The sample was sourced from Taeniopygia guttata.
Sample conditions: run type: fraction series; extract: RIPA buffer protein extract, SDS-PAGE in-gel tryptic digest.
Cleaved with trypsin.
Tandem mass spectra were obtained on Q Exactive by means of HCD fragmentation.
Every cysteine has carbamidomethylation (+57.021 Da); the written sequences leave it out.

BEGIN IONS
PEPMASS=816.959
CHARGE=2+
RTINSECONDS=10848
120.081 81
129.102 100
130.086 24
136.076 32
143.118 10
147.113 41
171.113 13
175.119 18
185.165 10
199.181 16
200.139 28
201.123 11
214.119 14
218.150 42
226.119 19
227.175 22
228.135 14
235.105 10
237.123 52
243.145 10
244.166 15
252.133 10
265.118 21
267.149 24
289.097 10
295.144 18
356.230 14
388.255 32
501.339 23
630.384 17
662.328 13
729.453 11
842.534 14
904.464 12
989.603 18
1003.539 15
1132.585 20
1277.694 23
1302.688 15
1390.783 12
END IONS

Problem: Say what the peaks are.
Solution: immonium F 120.081, y_1-H2O+ 129.102, y_1-NH3+ 130.086, int. IG-CO 143.118, y_1+ 147.113, int. IG 171.113, y_2-H2O+ 200.139, y_2-NH3+ 201.123, y_2+ 218.150, b_2-NH3+ 226.119, int. NI 228.135, b_2+ 243.145, int. CQ 289.097, b_3+ 356.230, y_4+ 388.255, y_5+ 501.339, y_6+ 630.384, y_7+ 729.453, y_8+ 842.534, b_7+ 904.464, y_9+ 989.603, b_8+ 1003.539, b_9+ 1132.585, y_11+ 1277.694, b_11+ 1302.688, y_12+ 1390.783

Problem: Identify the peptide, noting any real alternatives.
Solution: KNICQFLVEIGLAK, probability 99%

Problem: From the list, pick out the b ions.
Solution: b2, b3, b7, b8, b9 and b11.